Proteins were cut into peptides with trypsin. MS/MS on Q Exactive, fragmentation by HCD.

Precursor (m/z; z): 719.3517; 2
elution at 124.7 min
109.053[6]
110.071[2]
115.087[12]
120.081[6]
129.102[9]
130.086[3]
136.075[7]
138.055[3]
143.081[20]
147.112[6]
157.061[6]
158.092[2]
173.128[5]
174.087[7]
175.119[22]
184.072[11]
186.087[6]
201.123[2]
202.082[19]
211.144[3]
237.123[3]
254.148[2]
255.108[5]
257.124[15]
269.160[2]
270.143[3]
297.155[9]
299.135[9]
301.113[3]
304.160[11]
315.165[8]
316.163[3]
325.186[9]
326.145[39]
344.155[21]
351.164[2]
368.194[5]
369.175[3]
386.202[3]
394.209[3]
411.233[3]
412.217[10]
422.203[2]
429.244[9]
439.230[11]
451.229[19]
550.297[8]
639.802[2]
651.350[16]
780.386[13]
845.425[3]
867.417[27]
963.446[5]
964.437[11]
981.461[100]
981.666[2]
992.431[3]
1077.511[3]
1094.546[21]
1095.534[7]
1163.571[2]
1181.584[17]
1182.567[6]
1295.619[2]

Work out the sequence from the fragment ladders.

The precursor is at m/z 719.3517, its charge is 2+, and its neutral mass is 1436.689 Da.

Reading the y ions from the C-terminus, with water plus a proton (19.018) as the start:
y1 175.119: +156.101 = R
y2 304.160: +129.041 = E
y3 451.229: +147.069 = F
y4 550.297: +99.068 = V
y5 651.350: +101.053 = T
y6 780.386: +129.036 = E
y7 867.417: +87.031 = S
y8 981.461: +114.044 = N
y9 1094.546: +113.085 = L/I
y10 1181.584: +87.038 = S
y11 1295.619: +114.035 = N
Step from the last y ion to MH+: 142.08 = maybe A + A

Stepping through the b ions from the N-terminus, beginning from a proton (1.007):
b2 143.081: +142.074 = maybe A + A
b3 257.124: +114.043 = N
b4 344.155: +87.031 = S

So far the sequence reads <gap 142.074>NSLNSETVFER, with masses in place of the unread parts. Each L may be isoleucine.

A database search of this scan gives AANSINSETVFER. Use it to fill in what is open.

- AA: calculated 142.074, observed 142.074
The whole peptide comes to 1436.690 Da, against 1436.689 measured.

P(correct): 0.99
Assigned peaks:
115.09,a2
120.08,imm F
143.08,b2
158.09,y1-17
173.13,internal SI-28
174.09,internal NS-28
175.12,y1
184.07,internal NS-18
186.09,internal AN
201.12,internal SI
202.08,internal NS
257.12,b3
297.16,internal NSI-18
304.16,y2
315.17,internal NSI
316.16,a4
326.15,b4-18
344.16,b4
386.20,internal ANSI
439.23,b5-18
451.23,y3
550.30,y4
639.80,y11-17^2+
651.35,y5
780.39,y6
867.42,y7
963.45,y8-18
964.44,y8-17
981.46,y8
1077.51,y9-17
1094.55,y9
1163.57,y10-18
1181.58,y10
1295.62,y11